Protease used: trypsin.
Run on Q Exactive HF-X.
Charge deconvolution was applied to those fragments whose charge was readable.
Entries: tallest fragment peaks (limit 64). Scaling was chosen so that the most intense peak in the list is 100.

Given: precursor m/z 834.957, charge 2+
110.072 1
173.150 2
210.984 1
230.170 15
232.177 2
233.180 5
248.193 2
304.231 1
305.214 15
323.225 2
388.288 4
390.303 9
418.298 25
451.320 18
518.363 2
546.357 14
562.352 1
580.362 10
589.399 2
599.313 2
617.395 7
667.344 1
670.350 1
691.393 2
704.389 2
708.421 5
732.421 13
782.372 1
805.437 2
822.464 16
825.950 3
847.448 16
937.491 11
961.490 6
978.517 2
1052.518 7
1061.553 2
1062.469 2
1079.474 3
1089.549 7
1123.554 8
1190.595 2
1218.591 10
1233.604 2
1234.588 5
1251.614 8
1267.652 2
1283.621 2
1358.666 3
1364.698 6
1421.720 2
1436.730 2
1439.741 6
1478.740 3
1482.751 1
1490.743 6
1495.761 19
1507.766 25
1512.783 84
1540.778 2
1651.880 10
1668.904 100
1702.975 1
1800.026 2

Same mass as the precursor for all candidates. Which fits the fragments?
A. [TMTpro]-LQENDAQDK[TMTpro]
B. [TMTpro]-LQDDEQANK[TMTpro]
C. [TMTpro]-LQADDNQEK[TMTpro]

C: [TMTpro]-LQADDNQEK[TMTpro]. b and y ions matched in the spectrum: 6 for A, 6 for B and 16 for C.

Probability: 0.99
Identified fragments: 451.320 is y1+, 580.362 is y2+, 708.421 is y3+, 822.464 is y4+, 937.491 is y5+, 1052.518 is y6+, 1123.554 is y7+, 1251.614 is y8+, 418.298 is b1+, 546.357 is b2+, 617.395 is b3+, 732.421 is b4+, 847.448 is b5+, 961.490 is b6+, 1089.549 is b7+, 1218.591 is b8+, 562.352 is y2-H2O+, 691.393 is y3-NH3+, 805.437 is y4-NH3+, 1233.604 is y8-H2O+, 1234.588 is y8-NH3+, 390.303 is a1+, 518.363 is a2+, 589.399 is a3+, 1061.553 is a7+, 1190.595 is a8+, 825.950 is precursor-H2O++, 1668.904 is precursor+, 305.214 is tag ion